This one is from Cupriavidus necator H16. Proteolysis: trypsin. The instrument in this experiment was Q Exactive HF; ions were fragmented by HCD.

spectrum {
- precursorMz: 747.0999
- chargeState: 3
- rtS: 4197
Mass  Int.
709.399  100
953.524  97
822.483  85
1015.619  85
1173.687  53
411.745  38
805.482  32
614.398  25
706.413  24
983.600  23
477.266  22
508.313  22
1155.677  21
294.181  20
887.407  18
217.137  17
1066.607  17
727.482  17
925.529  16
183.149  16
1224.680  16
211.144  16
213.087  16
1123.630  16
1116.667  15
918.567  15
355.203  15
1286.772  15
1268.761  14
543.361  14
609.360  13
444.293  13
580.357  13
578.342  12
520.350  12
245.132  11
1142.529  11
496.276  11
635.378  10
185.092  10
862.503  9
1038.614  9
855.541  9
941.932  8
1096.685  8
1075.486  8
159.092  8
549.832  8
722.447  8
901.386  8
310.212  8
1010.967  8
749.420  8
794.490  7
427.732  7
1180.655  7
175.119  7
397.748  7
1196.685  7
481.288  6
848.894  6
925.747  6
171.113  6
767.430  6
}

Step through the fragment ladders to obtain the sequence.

Precursor m/z = 747.0999, charge = 3+, neutral mass = 2238.278 Da.

y ladder from the C-terminus, baseline water + proton = 19.018:
y2 294.181: +275.163 = possibly F + K
y4 520.350: +226.169 = a mass that would fit L/I + L/I
y5 635.378: +115.028 = D
y6 706.413: +71.035 = A
y7 805.482: +99.069 = V
y8 918.567: +113.085 = L/I
y9 1015.619: +97.052 = P
y10 1116.667: +101.048 = T
y11 1173.687: +57.020 = G
y12 1286.772: +113.085 = L/I
Last y ion to MH+: 952.51 = an unassigned stretch

b ladder as read from the N-terminus, with a proton (1.007) as the base:
b ion 481.288: +480.281 = an unassigned stretch
b ion 580.357: +99.069 = V
b ion 709.399: +129.042 = E
b ion 822.483: +113.084 = L/I
b ion 953.524: +131.041 = M
b ion 1066.607: +113.083 = L/I
b ion 1123.630: +57.023 = G
b ion 1224.680: +101.050 = T

Reading, N- to C-terminus: (480.281 Da)VELMLGTPLVAD(226.169 Da)(275.163 Da) (unresolved stretches are given as masses). Mass does not tell L from I, so L stands for either.

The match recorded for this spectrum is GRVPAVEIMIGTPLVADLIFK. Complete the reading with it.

GRVPA weighs 480.281, for the gap of 480.281.
LI weighs 226.168, for the gap of 226.169.
FK weighs 275.163, for the gap of 275.163.
Calculated mass 2238.281 Da; observed 2238.278 Da.

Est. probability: 0.99
Peaks accounted for:
709.399	b(7)
953.524	b(9)
822.483	b(8)
1015.619	y(9)
1173.687	y(11)
411.745	b(8)^2
805.482	y(7)
706.413	y(6)
477.266	b(9)^2
508.313	y(9)^2
1155.677	y(11)-18
294.181	y(2)
1066.607	b(10)
925.529	a(9)
183.149	internal PL-28
1224.680	b(12)
211.144	internal PL
1123.630	b(11)
1116.667	y(10)
918.567	y(8)
355.203	b(7)^2
1286.772	y(12)
1268.761	y(12)-18
609.360	internal PLVADL
580.357	b(6)
578.342	y(11)-18^2
520.350	y(4)
496.276	internal PLVAD
635.378	y(5)
1038.614	a(10)
549.832	y(10)-18^2
310.212	internal PLV
794.490	a(8)
1196.685	a(12)
481.288	b(5)
171.113	internal AV
Probably mixed in: MLSGPWGGDLQIGAQLAVGLVR, charge 3, m/z 746.74; its peaks: y(1) 175.119, b(2) 245.132, y(4) 444.293, y(5) 543.361, y(6) 614.398, y(7) 727.482, y(8) 855.541, b(9) 901.386, y(10) 983.600, y(11) 1096.685, b(11) 1142.529